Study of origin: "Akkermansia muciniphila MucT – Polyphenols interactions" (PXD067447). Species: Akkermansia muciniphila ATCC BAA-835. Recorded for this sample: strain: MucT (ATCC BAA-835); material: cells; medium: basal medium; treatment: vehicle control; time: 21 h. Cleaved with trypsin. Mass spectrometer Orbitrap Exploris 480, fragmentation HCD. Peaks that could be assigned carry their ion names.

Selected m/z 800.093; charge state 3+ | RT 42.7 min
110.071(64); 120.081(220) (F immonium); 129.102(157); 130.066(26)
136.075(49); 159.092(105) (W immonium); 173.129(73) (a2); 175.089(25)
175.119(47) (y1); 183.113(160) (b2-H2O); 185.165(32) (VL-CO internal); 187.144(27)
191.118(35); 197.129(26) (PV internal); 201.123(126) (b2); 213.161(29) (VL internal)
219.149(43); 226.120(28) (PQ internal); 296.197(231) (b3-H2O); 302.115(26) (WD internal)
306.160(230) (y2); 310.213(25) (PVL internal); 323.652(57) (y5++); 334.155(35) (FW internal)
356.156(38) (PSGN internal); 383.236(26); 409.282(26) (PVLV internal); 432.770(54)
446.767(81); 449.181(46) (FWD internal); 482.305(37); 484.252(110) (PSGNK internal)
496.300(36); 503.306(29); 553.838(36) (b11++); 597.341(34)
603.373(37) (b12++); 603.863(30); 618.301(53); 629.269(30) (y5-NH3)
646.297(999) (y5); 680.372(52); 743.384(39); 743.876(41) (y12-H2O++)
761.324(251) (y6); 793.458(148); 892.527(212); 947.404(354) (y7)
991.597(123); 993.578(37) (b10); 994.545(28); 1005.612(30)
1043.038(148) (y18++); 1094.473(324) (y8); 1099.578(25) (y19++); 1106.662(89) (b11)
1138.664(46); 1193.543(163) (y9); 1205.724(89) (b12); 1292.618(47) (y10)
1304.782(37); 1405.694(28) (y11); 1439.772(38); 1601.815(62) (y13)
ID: VTLPSGNKPVLVVFWDPQDMR
Reliability: almost certain
Modified residues: none
Chemical formula: C110H172N28O30S
Monoisotopic mass: 2397.2515 Da
Cleavages seen: 12 of 20
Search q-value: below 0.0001
Protein match: Thioredoxin domain-containing protein (Amuc_1635, B2UM11)
Observed mass: 2397.257 Da
Order not fixed by the main ion series: V1-T2, P4-K8, P9-V10, P17-D19